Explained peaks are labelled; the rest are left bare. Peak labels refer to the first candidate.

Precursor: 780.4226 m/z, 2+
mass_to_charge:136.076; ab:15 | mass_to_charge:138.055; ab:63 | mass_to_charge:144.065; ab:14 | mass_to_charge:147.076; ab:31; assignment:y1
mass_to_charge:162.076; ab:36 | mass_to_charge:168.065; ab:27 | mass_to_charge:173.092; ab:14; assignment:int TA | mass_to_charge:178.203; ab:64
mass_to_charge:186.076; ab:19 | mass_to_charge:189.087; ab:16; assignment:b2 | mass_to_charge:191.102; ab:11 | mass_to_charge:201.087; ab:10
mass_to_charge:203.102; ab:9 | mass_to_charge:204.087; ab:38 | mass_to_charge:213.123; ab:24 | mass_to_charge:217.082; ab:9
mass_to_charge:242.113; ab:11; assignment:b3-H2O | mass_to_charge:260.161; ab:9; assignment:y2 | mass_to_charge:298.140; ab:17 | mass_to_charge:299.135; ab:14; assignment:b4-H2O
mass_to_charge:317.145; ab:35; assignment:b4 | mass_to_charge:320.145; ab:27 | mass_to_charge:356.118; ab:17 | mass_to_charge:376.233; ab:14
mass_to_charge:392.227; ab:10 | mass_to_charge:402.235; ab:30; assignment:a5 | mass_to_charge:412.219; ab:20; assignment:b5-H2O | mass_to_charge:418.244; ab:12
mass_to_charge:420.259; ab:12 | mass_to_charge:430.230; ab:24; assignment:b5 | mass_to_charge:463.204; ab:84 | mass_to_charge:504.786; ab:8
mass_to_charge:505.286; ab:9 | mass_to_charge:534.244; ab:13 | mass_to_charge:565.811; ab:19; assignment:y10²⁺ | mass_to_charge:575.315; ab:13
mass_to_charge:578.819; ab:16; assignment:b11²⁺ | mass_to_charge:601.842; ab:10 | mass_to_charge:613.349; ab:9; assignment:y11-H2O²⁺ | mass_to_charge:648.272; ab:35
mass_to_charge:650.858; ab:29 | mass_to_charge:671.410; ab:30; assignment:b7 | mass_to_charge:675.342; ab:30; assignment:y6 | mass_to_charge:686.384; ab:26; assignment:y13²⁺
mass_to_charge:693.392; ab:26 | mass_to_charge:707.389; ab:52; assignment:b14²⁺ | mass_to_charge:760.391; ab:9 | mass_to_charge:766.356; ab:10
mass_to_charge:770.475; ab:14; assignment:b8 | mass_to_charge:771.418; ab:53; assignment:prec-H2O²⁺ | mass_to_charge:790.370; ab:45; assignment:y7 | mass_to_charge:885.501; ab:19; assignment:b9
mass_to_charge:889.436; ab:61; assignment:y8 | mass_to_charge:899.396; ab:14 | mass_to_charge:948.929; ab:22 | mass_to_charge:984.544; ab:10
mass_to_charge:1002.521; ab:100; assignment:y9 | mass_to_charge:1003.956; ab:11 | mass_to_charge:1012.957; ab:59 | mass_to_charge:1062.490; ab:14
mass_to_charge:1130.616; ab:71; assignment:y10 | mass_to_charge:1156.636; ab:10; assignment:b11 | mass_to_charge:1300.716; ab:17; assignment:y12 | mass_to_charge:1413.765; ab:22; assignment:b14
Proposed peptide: STAGLKLVDRDSGLQ
Chance of being right: 0.99
Chemical formula: C65H114N20O24; Calculated monoisotopic mass: 1558.8315 Da; Precursor mass error: -0.5 ppm; Backbone bonds with an ion: 11 of 14; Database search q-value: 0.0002; Neutral mass: 1558.831 Da; Residues whose order the peaks leave open: S1-T2, R10-D11, S12-G13

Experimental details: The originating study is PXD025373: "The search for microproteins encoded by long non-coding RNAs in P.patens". This one is from Physcomitrium patens. Protease treatment was omitted before the peptides were measured. Mass spectrometer: Q Exactive HF. Fragmentation method: HCD.